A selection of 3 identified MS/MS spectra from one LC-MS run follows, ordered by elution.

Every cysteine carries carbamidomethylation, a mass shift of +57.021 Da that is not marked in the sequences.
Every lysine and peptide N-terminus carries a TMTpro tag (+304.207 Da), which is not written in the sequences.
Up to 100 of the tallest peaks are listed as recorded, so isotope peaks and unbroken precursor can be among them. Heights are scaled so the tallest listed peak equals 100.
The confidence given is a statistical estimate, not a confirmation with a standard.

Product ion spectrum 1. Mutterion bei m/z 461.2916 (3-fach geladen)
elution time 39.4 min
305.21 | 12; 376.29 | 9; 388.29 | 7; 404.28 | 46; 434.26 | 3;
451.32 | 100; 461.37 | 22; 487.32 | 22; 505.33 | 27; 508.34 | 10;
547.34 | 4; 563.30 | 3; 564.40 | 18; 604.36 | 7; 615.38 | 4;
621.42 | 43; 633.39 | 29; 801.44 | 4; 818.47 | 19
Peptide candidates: {"VTQQGLK": 0.99}
Modified residues: only the fixed ones | Precursor mass error: -4.1 ppm | Share of listed intensity explained: 86% | Species: Homo sapiens
Marked peaks:
451.32	y1
564.40	y2
621.42	y3
404.28	b1
505.33	b2
633.39	b3
818.47	b5
487.32	b2-H2O
615.38	b3-H2O
801.44	b5-NH3
376.29	a1
305.21	tag ion

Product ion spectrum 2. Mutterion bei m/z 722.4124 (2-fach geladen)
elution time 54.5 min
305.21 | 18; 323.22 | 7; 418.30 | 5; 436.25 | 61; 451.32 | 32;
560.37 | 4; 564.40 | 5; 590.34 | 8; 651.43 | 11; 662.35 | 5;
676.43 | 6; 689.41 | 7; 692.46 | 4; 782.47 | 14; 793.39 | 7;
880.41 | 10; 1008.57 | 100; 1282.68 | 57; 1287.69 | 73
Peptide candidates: {"MPEMSIK": 0.99}
Modified residues: only the fixed ones | Precursor mass error: -1.4 ppm | Share of listed intensity explained: 61% | Species: Homo sapiens
Marked peaks:
451.32	y1
564.40	y2
651.43	y3
782.47	y4
1008.57	y6
436.25	b1
662.35	b3
793.39	b4
880.41	b5
305.21	tag ion

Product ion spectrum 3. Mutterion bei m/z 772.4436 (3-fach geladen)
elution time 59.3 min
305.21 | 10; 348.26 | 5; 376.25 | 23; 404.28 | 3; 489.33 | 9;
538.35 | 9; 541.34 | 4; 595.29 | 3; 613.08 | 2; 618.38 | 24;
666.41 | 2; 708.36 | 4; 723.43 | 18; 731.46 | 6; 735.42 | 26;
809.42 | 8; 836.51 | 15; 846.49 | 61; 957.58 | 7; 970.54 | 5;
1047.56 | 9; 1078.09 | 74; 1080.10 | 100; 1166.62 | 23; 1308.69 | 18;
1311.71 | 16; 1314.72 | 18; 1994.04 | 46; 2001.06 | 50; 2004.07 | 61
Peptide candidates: {"ALELDSNLYRIGQSK": 0.99}
Modified residues: only the fixed ones | Precursor mass error: -2.3 ppm | Share of listed intensity explained: 34% | Species: Homo sapiens
Marked peaks:
538.35	y2
666.41	y3
723.43	y4
836.51	y5
735.42	y10++
970.54	y14++
376.25	b1
489.33	b2
618.38	b3
731.46	b4
846.49	b5
1047.56	b7
348.26	a1
305.21	tag ion

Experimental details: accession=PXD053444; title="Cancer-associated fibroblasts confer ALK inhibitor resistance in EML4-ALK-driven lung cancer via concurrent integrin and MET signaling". This sample is of Homo sapiens origin. The study asks how cancer-associated fibroblasts make EML4-ALK-driven non-small cell lung cancer cells resistant to ALK kinase inhibitors. Cell-type-specific labelling with amino acid precursors (CTAP) was combined with TMTpro 16-plex expression proteomics to compare cancer cells in monoculture and in coculture with fibroblasts, treated with vehicle (DMSO) or an ALK inhibitor, with 4 replicates each. All runs here are high-pH fractions of one multiplexed pool. Urea lysis, reduction/alkylation, Lys-C digestion, TMTpro 16-plex labelling, pooling, high-pH reversed-phase fractionation into 24 concatenated fractions; nanoLC C18 120-min gradient, Q Exactive HF-X, top-20 DDA.